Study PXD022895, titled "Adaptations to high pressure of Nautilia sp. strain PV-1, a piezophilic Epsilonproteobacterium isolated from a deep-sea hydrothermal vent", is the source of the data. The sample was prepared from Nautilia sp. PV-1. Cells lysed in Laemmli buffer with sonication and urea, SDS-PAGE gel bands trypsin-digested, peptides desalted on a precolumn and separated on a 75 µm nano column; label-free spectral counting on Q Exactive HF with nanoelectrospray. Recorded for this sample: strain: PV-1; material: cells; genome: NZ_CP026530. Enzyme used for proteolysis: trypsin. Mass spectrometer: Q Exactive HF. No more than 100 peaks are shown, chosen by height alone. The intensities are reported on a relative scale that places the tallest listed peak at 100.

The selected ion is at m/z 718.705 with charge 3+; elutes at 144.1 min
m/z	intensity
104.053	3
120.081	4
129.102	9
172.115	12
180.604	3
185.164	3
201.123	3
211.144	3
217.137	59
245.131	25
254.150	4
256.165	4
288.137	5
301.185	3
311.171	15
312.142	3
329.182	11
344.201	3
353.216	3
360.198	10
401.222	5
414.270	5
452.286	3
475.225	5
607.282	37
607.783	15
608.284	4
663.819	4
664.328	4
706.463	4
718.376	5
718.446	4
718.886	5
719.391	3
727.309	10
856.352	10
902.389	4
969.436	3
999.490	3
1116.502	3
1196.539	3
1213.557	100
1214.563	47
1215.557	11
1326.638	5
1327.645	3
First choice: MIVGVGASLIPFLEHDDANR
Match confidence: almost certain
Modified residues: none | Calculated mass: 2153.0939 Da | Bond coverage: 11 of 19 | From protein: DNA-directed RNA polymerase subunit beta (rpoB, B9L7J6) | Residues: 672-691
Identified fragments:
360.198 → y3
180.604 → y3(2+)
475.225 → y4
727.309 → y6
856.352 → y7
969.436 → y8
1116.502 → y9
1213.557 → y10
607.282 → y10(2+)
1326.638 → y11
663.819 → y11(2+)
245.131 → b2
344.201 → b3
401.222 → b4
1196.539 → y10-NH3
217.137 → a2
201.123 → internal-SL
211.144 → internal-IP
256.165 → internal-VGV
329.182 → internal-GASL
104.053 → Imm-M
120.081 → Imm-F
607.783 → y10(2+) 13C
608.284 → y10(2+) 13C2
1214.563 → y10 13C
1215.557 → y10 13C2
1327.645 → y11 13C